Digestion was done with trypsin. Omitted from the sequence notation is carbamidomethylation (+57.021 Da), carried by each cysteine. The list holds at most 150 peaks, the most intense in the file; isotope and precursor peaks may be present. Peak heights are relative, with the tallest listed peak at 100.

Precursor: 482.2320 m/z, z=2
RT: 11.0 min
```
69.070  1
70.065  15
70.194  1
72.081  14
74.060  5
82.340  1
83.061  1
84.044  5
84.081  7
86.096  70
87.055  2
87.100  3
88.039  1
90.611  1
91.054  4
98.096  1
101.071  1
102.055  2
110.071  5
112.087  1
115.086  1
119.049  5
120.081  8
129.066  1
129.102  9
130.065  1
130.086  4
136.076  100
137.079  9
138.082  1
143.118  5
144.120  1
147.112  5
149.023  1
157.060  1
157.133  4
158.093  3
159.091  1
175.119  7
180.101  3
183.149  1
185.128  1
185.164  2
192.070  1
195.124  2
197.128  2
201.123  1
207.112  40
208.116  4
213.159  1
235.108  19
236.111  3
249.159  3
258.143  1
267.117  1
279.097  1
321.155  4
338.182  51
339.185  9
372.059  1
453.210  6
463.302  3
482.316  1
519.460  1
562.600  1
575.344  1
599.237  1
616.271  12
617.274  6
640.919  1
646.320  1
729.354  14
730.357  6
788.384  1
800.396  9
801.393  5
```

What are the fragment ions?
175.119 is y1, 338.182 is y2, 453.210 is y3, 616.271 is y4, 729.354 is y5, 800.396 is y6, 235.108 is b2, 158.093 is y1-NH3, 321.155 is y2-NH3, 207.112 is a2, 157.133 is int. AL-CO, 185.128 is int. AL, 279.097 is int. YD, 86.096 is immonium L/I, 88.039 is immonium D, 112.087 is immonium R-NH3, 136.076 is immonium Y, 87.100 is immonium L/I M+1, 137.079 is immonium Y M+1, 138.082 is immonium Y M+2, 208.116 is a2 M+1, 236.111 is b2 M+1, 339.185 is y2 M+1, 617.274 is y4 M+1, 730.357 is y5 M+1, 801.393 is y6 M+1

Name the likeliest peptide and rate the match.
YALYDYR
Conf.: 99%
Close rivals: nothing close

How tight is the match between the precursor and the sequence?
Error in ppm: -0.3 (calculated m/z 482.2322).

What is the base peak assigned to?
The ion observed at m/z 136.076 is immonium Y. It represents the immonium ion of tyrosine.

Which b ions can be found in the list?
b2.